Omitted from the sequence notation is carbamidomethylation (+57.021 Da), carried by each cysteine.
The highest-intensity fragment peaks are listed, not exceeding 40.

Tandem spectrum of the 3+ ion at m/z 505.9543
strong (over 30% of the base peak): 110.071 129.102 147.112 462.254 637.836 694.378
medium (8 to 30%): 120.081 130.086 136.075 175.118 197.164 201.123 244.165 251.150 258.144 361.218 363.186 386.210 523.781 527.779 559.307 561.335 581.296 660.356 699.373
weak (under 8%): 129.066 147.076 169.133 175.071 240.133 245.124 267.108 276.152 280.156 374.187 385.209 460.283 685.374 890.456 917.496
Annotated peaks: 175.12 y1 +R | 361.22 y3 +VS | 460.28 y4 +V | 561.34 y5 +T | 890.46 y8 +EAE | 523.78 y9 2+ +R | 581.30 y10 2+ +D | 637.84 y11 2+ +I | 694.38 y12 2+ +L | 245.12 y2-NH3 | 685.37 y12-H2O 2+ | 169.13 b3-H2O 2+
Top candidate: KLIDREAETVVSR - very strong, 99%
Calculated mass: 1514.8417 Da; Bond coverage: 9 of 12; From protein: AAEL015100-PA (AaeL_AAEL015100, Q1DH50); Protein positions: 453-465; Observed mass: 1514.841 Da

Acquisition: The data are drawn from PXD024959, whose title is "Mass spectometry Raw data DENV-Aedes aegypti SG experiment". The study's record names Aedes aegypti and Dengue virus. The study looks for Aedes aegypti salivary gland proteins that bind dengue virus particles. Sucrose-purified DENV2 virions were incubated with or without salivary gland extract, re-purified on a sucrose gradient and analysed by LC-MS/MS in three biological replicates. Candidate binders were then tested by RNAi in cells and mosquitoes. Proteins were cut into peptides with trypsin.